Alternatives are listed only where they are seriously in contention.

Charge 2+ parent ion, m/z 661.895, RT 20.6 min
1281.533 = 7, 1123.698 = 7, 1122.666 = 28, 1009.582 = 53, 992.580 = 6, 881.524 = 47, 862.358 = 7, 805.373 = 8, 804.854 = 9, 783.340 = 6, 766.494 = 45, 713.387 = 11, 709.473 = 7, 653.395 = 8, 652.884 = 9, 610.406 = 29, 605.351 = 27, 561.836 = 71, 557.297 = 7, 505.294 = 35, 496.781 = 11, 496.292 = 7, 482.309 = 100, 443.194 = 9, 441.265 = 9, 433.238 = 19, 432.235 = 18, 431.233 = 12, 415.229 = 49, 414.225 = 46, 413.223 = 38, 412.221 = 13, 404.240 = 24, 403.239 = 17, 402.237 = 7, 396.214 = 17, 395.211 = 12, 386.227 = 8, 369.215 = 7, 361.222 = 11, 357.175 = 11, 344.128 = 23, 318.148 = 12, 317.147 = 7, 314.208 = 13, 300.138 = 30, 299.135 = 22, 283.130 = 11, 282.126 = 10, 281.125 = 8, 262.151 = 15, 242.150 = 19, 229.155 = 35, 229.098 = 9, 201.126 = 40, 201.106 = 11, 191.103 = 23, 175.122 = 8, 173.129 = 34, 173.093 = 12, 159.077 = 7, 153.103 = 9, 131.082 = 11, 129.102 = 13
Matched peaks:
- 173.13: a2+
- 201.13: b2+
- 242.15: int IQ
- 314.21: b3+
- 357.18: int IQD
- 441.27: y8++
- 482.31: y4+
- 496.29: y9-H2O++
- 496.78: y9-NH3++
- 505.29: y9++
- 557.30: b5+
- 561.84: y10++
- 610.41: y5+
- 652.88: precursor-H2O++
- 709.47: y6+
- 713.39: b7+
- 766.49: y7+
- 881.52: y8+
- 1009.58: y9+
- 1122.67: y10+
Peptide candidates:
1. SIIQDGVKPPRL 0.99
Modifications: none; Cleavage: one end was not made by the enzyme; Order taken from the database: S1-I2, P9-L12

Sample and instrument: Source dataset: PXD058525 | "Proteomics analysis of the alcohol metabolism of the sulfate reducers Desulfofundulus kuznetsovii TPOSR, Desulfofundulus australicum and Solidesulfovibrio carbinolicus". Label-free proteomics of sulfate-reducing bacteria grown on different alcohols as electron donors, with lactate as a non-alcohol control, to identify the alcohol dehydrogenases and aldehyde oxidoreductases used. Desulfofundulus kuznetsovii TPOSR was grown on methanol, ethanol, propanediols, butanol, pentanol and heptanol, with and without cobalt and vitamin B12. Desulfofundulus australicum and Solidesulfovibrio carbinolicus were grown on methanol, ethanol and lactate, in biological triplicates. Sample details: organism: Desulfofundulus kuznetsovii; strain: TPOSR; material: cells; genotype: wild type; treatment: electron donor: lactate (control); dose: 20 mM; time: mid-exponential phase; setting: 55 °C. For digestion, trypsin was used. Instrument: Orbitrap Exploris 480, HCD.